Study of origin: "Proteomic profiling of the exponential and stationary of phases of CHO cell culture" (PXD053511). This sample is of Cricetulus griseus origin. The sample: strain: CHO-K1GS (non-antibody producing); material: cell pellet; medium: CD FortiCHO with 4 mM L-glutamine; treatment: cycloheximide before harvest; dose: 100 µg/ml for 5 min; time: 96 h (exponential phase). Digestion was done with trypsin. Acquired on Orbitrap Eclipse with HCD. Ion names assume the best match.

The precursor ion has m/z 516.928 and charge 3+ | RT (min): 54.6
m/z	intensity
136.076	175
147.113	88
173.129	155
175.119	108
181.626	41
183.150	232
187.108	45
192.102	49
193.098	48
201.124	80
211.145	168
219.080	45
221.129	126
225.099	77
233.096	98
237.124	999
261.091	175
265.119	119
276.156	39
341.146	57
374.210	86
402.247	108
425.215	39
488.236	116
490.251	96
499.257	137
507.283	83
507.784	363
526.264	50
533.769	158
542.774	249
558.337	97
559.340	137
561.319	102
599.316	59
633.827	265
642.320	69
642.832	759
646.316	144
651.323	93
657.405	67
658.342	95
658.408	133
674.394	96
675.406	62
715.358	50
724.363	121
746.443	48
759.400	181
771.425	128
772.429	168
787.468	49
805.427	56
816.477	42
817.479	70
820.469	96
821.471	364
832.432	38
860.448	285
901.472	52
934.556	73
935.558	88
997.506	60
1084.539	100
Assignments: imm. Y at 136.076, int. SI-CO at 173.129, y1 at 175.119, int. SI at 201.124, int. SH at 225.099, a2 at 237.124, b2 at 265.119, y3 at 402.247, int. SISH at 425.215, y8-H2O++ at 490.251, y8++ at 499.257, y9-H2O++ at 533.769, y9++ at 542.774, y10++ at 599.316, y11-H2O++ at 633.827, y11++ at 642.832, y5 at 646.316, y12-H2O++ at 715.358, y12++ at 724.363, y6 at 759.400, y7 at 860.448, y8 at 997.506, y9 at 1084.539
Peptide candidates:
  TYSISHTLEDLNR (99%)
Modifications: none
Formula: C66H105N19O24
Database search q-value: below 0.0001
Order not shown by the fragments: E9-D10, L11-N12